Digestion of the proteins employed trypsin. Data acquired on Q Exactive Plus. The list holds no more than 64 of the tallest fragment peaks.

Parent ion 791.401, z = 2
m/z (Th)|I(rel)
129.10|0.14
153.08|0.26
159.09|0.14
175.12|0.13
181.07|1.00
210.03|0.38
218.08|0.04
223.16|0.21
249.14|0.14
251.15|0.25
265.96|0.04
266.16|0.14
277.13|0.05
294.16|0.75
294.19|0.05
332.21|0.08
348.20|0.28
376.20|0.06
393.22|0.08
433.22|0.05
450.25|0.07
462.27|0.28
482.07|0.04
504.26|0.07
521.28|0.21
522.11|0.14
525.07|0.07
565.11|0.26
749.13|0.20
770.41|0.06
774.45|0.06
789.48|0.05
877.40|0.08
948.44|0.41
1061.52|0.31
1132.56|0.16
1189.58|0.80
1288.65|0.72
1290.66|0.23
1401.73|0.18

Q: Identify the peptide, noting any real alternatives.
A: {"[Carbamyl]-HIVGAIANEGDISSR": "probable, 90%"}

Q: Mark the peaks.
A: 153.08 -> a1 | 175.12 -> y1 | 181.07 -> b1 | 266.16 -> a2 | 294.16 -> b2 | 393.22 -> b3 | 450.25 -> b4 | 462.27 -> y4 | 521.28 -> b5 | 877.40 -> y8 | 948.44 -> y9 | 1061.52 -> y10 | 1132.56 -> y11 | 1189.58 -> y12 | 1288.65 -> y13 | 1401.73 -> y14